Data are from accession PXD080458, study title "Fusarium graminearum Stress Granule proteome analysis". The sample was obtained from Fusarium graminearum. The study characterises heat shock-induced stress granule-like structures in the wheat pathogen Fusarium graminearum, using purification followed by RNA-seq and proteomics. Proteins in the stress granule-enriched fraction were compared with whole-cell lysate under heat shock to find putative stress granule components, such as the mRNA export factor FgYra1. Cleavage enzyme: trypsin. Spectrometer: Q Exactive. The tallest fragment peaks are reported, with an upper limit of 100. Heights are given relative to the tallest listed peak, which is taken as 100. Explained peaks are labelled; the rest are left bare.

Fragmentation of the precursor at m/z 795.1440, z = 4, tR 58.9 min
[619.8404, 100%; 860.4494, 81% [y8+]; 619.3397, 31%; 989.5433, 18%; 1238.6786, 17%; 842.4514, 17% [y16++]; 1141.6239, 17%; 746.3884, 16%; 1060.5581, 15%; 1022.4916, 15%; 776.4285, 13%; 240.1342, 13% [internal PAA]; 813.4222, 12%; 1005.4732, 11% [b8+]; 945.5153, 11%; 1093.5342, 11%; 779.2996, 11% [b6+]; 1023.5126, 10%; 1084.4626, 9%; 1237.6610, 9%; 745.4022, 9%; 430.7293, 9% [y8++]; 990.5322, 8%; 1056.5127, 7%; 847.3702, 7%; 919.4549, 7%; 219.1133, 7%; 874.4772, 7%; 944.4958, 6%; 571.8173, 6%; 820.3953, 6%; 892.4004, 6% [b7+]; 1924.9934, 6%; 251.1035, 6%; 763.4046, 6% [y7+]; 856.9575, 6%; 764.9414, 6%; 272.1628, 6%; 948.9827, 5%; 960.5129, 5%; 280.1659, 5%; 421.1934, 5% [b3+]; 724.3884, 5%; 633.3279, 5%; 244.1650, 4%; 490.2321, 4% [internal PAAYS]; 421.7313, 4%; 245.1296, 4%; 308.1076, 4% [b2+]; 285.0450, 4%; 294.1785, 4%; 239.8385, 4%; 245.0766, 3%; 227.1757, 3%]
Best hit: FC(+57.02)LENDILPAAYSPLGSQNQVPTTGETVR (confidence 0.90)
PTMs: carbamidomethylation on C2; Error: +0.6 ppm; Matched intensity: 27%; Order not shown by the fragments: F1-C2, E4-D6, P9-S13, P14-V21, T23-R29
Likely also present: SLAPGPDGEGPIVVADMSSNILSR, 3+, precursor 794.74. Ions: b3+ 272.1628, y7+ 776.4285, y9+ 1022.4916, y10+ 1093.5342